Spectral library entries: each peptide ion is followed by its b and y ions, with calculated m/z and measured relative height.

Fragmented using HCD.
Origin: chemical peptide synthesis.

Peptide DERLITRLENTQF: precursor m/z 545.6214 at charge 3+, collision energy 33
166.086:9999 = y1+
245.077:200 = b2+
294.145:200 = y2+
401.178:500 = b3+
442.751:1000 = b7++
499.293:500 = b8++
514.262:800 = b4+
563.814:3899 = b9++
620.836:5698 = b10++
627.346:300 = b5+
671.360:3100 = b11++
735.389:4099 = b12++

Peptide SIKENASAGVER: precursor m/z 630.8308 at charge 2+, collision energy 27
175.119:400 = y1+
201.123:500 = b2+
304.162:200 = y2+
329.218:400 = b3+
458.261:1100 = b4+
460.251:500 = y4+
530.773:9999 = y10++
572.304:400 = b5+
587.315:400 = y11++
618.321:1700 = y6+
643.341:400 = b6+
689.358:1100 = y7+
801.410:100 = b8+
803.401:2400 = y8+
932.443:3701 = y9+
1060.538:1200 = y10+
1086.543:200 = b11+

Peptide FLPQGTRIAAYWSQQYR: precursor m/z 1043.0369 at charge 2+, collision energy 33
175.119:9521 = y1+
261.160:1666 = b2+
338.182:1428 = y2+
466.241:1428 = y3+
681.331:1666 = y5+
721.370:952 = y11++
800.441:4523 = b7+
867.411:4284 = y6+
912.961:9999 = y15++
1030.474:3332 = y7+
1101.511:2619 = y8+
1172.548:6191 = y9+
1285.632:5000 = y10+
1404.742:1428 = b12+

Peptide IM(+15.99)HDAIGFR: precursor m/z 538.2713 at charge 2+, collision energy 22
175.119:600 = y1+
261.127:3798 = b2+
322.187:200 = y2+
379.209:1600 = y3+
398.186:1000 = b3+
408.212:9999 = y7++
481.729:5898 = y8++
492.293:800 = y4+
513.213:1000 = b4+
563.330:1800 = y5+
584.250:700 = b5+
678.357:2099 = y6+
697.334:1000 = b6+
815.416:7797 = y7+
901.424:300 = b8+

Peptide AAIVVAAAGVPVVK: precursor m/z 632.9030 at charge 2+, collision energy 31
143.081:400 = b2+
147.113:700 = y1+
246.181:1100 = y2+
256.166:6699 = b3+
355.234:5400 = b4+
442.302:9999 = y4+
454.302:1600 = b5+
525.340:1400 = b6+
541.371:700 = y5+
596.377:1000 = b7+
597.384:200 = y13++
598.392:4099 = y6+
667.414:400 = b8+
669.429:3401 = y7+
724.435:800 = b9+
740.466:4199 = y8+
811.504:6498 = y9+
823.504:200 = b10+
910.572:4599 = y10+
1009.640:1500 = y11+

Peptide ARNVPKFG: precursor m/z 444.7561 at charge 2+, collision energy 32
221.132:300 = b4++
223.108:4099 = y2+
228.146:500 = b2+
269.658:800 = b5++
333.706:500 = b6++
342.188:2400 = b3+
351.203:600 = y3+
407.240:3899 = b7++
441.257:9999 = b4+
448.255:700 = y4+
538.310:500 = b5+
666.405:7201 = b6+

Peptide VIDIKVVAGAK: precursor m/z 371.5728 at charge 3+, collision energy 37
147.113:5463 = y1+
213.160:1279 = b2+
218.150:2558 = y2+
275.171:5346 = y3+
328.187:1279 = b3+
336.724:1511 = y7++
346.208:9999 = y4+
393.266:465 = y8++
445.277:7206 = y5+
450.779:465 = y9++
544.345:8485 = y6+
569.366:581 = b5+
668.434:116 = b6+
672.440:5000 = y7+
785.524:349 = y8+
900.551:349 = y9+